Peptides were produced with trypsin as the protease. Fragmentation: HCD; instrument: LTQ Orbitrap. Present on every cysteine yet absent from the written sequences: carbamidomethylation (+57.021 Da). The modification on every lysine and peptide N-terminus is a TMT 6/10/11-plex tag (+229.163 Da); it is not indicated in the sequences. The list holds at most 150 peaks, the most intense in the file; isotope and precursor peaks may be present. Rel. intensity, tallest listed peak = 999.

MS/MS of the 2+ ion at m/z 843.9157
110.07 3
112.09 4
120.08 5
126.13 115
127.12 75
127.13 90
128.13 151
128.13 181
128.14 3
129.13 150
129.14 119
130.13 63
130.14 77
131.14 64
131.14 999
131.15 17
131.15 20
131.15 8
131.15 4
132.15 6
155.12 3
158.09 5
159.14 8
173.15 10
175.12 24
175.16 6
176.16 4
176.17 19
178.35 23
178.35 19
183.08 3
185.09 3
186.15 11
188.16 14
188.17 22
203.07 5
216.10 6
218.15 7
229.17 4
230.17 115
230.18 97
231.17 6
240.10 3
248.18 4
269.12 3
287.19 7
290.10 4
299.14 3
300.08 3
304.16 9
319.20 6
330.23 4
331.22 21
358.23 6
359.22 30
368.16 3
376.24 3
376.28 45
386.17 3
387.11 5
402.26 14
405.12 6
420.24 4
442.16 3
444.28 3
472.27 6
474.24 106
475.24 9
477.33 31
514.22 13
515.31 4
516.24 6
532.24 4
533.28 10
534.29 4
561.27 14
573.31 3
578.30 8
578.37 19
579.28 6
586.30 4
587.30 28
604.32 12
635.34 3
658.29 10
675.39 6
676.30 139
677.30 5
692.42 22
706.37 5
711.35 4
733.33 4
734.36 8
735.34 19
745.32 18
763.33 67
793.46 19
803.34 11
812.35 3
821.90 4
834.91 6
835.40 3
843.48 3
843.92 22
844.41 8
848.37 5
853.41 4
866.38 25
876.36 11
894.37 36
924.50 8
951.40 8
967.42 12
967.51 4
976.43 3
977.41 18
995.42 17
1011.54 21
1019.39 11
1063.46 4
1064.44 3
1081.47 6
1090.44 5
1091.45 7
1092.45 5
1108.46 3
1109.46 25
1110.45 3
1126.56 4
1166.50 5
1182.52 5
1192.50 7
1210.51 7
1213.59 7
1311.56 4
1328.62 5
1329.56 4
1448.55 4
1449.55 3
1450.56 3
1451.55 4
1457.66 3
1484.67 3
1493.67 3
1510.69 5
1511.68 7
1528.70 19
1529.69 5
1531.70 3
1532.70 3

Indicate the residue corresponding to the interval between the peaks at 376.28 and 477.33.
The gap comes to 101.05. The residue that fits is threonine (T), residue mass 101.05.

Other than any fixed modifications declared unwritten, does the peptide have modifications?
No, none.

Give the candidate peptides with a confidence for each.
EDSDSMTNTTK
Probability: 99%
Also possible: n/a

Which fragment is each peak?
tag reporter = 126.13, tag reporter = 127.12, tag reporter = 127.13, tag reporter = 128.13, tag reporter = 128.13, tag reporter = 128.14, tag reporter = 129.13, tag reporter = 129.14, tag reporter = 130.13, tag reporter = 130.14, tag reporter = 131.14, tag reporter = 131.14, tag reporter = 131.15, tag reporter = 131.15, tag reporter = 131.15, int(DS) = 203.07, int(TN) = 216.10, intact tag = 230.17, intact tag M+1 = 231.17, int(SDS) = 290.10, a1 = 331.22, b1 = 359.22, y1 = 376.28, int(DSDS) = 405.12, b2 = 474.24, b2 M+1 = 475.24, y2 = 477.33, a3 = 533.28, a3 M+1 = 534.29, b3 = 561.27, y3 = 578.37, b4-H2O = 658.29, y4-NH3 = 675.39, b4 = 676.30, b4 M+1 = 677.30, y4 = 692.42, a5 = 735.34, b5-H2O = 745.32, b5 = 763.33, y5 = 793.46, p-H2O 2+ = 834.91, p-NH3 2+ = 835.40, p 2+ = 843.92, p 2+ M+1 = 844.41, a6 = 866.38, b6-H2O = 876.36, b6 = 894.37, y6 = 924.50, a7 = 967.42, b7-H2O = 977.41, b7 = 995.42, y7 = 1011.54, a8 = 1081.47, b8-H2O = 1091.45, b8-H2O M+1 = 1092.45, b8 = 1109.46, y8 = 1126.56, a9 = 1182.52, b9-H2O = 1192.50, b9 = 1210.51, y9 = 1213.59, b10 = 1311.56, y10 = 1328.62